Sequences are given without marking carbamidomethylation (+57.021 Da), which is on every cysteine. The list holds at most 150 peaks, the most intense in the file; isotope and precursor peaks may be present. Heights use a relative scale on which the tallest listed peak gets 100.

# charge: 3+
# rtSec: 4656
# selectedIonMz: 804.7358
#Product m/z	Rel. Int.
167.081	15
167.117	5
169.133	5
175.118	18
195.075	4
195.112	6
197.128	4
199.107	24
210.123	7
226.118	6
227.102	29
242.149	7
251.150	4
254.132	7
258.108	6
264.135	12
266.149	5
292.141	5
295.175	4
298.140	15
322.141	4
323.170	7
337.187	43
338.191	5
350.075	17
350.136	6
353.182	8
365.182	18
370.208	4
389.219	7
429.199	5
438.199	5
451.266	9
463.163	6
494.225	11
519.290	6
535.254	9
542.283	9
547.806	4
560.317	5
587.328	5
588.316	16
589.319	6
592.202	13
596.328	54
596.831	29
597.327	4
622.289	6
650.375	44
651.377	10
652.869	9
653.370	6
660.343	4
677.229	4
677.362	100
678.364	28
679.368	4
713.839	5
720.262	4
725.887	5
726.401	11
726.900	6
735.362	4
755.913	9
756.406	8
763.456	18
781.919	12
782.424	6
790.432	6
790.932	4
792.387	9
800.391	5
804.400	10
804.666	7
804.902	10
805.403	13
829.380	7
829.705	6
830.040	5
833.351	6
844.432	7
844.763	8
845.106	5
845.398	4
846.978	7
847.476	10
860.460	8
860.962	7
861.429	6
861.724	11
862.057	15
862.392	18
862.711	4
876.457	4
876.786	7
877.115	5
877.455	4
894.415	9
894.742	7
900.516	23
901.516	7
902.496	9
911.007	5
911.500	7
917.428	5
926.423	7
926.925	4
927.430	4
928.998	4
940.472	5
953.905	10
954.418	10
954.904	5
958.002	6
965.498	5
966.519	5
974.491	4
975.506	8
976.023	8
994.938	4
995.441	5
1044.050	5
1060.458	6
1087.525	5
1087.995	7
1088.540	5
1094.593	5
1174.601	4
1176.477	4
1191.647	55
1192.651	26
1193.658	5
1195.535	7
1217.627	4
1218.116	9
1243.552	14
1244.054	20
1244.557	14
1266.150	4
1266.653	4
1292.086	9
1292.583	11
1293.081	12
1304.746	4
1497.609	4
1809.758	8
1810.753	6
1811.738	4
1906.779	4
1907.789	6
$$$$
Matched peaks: 175.12 is y1 +R, 650.38 is y5, 763.46 is y6 +L, 900.52 is y7 +H, 519.29 is y8 2+ +H, 1094.59 is y9 +G, 547.81 is y9 2+, 1191.65 is y10 +P, 596.33 is y10 2+, 1304.75 is y11 +I, 652.87 is y11 2+, 726.40 is y12 2+ +F, 790.43 is y13 2+ +Q, 846.98 is y14 2+ +L, 911.01 is y15 2+ +Q, 350.08 is b3 +(pyro)-QGT(ph), 463.16 is b4 +L, 592.20 is b5 +E, 720.26 is b6 +Q, 833.35 is b7 +L, 781.92 is y13-NH3 2+, 902.50 is y15-NH3 2+, 966.52 is y16-H2O 2+, 365.18 is b4-H3PO4, 494.23 is b5-H3PO4, 622.29 is b6-H3PO4, 735.36 is b7-H3PO4, 292.14 is internal PGH, 370.21 is internal QLQ, 389.22 is internal LQF, 429.20 is internal PGHH, 542.28 is internal PGHHL, 596.83 is y10 2+ 13C, 597.33 is y10 2+ 13C2, 651.38 is y5 13C, 653.37 is y11 2+ 13C, 726.90 is y12 2+ 13C, 782.42 is y13-NH3 2+ 13C, 790.93 is y13 2+ 13C, 847.48 is y14 2+ 13C, 901.52 is y7 13C, 1192.65 is y10 13C, 1193.66 is y10 13C2
ID: (pyro)-QGT(ph)LEQLQFIPGHHLPQHLR
Posterior probability: 0.99
PTMs: cyclisation to pyroglutamate on the N-terminus and phosphorylation on T3
Elemental formula: C106H163N32O31P
Calculated monoisotopic mass: 2411.1900 Da
Share of listed intensity explained: 36%
Cleavages seen: 14 of 19
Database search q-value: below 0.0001
Protein: Protein shisa-7 (Shisa7, Q8C3Q5)

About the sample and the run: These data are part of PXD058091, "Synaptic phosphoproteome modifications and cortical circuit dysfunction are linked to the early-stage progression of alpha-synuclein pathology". Organism(s): Mus musculus. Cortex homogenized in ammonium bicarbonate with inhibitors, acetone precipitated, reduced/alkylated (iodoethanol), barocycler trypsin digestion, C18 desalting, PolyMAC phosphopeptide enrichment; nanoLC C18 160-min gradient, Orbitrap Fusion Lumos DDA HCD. Recorded for this sample: strain: C57; material: sensorimotor cortex homogenate; treatment: monomeric alpha-synuclein (control); time: 3 months post-injection; extract: phosphopeptide enrichment (PolyMAC). The peptides result from digestion with trypsin. Acquisition: HCD on Orbitrap Fusion Lumos.